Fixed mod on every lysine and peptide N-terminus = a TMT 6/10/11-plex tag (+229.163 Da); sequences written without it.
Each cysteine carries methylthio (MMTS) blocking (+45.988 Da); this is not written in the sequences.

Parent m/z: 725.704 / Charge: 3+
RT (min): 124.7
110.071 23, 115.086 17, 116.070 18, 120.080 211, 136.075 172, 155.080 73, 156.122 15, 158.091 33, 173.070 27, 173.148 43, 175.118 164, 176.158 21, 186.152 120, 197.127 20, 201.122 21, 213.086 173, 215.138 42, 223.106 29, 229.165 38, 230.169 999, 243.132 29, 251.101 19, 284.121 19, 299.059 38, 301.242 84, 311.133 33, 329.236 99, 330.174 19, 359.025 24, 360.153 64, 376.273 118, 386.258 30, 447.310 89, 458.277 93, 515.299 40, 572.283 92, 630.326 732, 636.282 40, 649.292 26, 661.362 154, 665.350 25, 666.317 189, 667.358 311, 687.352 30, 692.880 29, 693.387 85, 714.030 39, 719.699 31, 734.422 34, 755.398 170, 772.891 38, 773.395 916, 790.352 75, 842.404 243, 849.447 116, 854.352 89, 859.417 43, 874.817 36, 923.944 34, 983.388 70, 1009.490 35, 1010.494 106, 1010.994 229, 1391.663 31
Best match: VEGDPDFYKPGSSYR [near certain]
Mods: only the fixed ones; Elemental formula: C93[13C]8H149N21[15N]2O30; Explained intensity: 70%; Backbone bonds with an ion: 7 of 14; Precursor neutral mass: 2174.090 Da
Peak annotations:
- imm. F, 120.080
- imm. Y, 136.075
- internal-PG, 155.080
- y1-NH3, 158.091
- y1, 175.118
- internal-DP, 213.086
- internal-SY-CO, 223.106
- intact tag, 230.169
- internal-SY, 251.101
- a1, 301.242
- b1, 329.236
- internal-PDF, 360.153
- b2, 458.277
- b3, 515.299
- b4, 630.326
- y6-NH3, 649.292
- y6, 666.317
- y9(2+), 667.358
- precursor-H2O(3+), 719.699
- b9(2+), 755.398
- y11(2+), 773.395
- b6, 842.404
- y13(2+), 859.417
- y14(2+), 923.944

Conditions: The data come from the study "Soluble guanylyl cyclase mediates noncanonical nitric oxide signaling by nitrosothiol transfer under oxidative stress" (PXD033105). Species listed for the study: Mus musculus and Rattus norvegicus. Cleaved with trypsin. The experiment used Q Exactive HF as its mass spectrometer.